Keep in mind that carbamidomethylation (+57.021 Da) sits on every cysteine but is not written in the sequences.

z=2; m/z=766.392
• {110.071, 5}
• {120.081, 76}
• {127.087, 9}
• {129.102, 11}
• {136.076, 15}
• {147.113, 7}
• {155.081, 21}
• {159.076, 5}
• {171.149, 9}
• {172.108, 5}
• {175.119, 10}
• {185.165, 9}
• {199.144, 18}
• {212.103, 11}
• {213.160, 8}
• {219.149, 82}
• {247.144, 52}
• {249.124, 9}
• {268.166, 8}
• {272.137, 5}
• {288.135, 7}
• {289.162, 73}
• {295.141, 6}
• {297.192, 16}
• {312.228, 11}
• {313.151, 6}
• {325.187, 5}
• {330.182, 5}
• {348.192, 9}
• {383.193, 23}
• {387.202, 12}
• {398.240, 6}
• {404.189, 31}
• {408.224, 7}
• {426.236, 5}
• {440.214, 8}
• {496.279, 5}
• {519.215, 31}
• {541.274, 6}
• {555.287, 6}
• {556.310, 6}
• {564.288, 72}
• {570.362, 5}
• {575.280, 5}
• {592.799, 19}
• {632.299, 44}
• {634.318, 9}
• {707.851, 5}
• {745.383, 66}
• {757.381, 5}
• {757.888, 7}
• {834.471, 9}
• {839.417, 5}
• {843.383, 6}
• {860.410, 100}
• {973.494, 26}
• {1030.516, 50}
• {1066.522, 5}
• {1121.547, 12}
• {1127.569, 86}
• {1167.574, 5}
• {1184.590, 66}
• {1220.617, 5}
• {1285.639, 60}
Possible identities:
* VFTGPGLDLLDDNR [99%]
Formula: C67H106N18O23
Share of listed intensity explained: 85%
Cleavage: one end was not made by the enzyme
Assigned peaks: imm F at 120.081, int GP-CO at 127.087, int GP at 155.081, int TG at 159.076, y1 at 175.119, int GPG at 212.103, a2 at 219.149, b2 at 247.144, int FT at 249.124, int PGL at 268.166, y2-NH3 at 272.137, y2 at 289.162, int TGPG at 313.151, int GPGL at 325.187, b3-H2O at 330.182, b3 at 348.192, int PGLD at 383.193, b4-H2O at 387.202, y3 at 404.189, int PGLDL at 496.279, y4 at 519.215, b6-H2O at 541.274, y10-H2O^2 at 555.287, y10^2 at 564.288, y11^2 at 592.799, y5 at 632.299, y12-H2O^2 at 634.318, y13-H2O^2 at 707.851, y6 at 745.383, prec-H2O^2 at 757.381, prec-H2O^2 iso1 at 757.888, y7-NH3 at 843.383, y7 at 860.410, y8 at 973.494, y9 at 1030.516, y10 at 1127.569, y11-NH3 at 1167.574, y11 at 1184.590, y12 at 1285.639

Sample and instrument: The digesting enzyme was trypsin. Instrument = Orbitrap Exploris 480; fragmentation = HCD.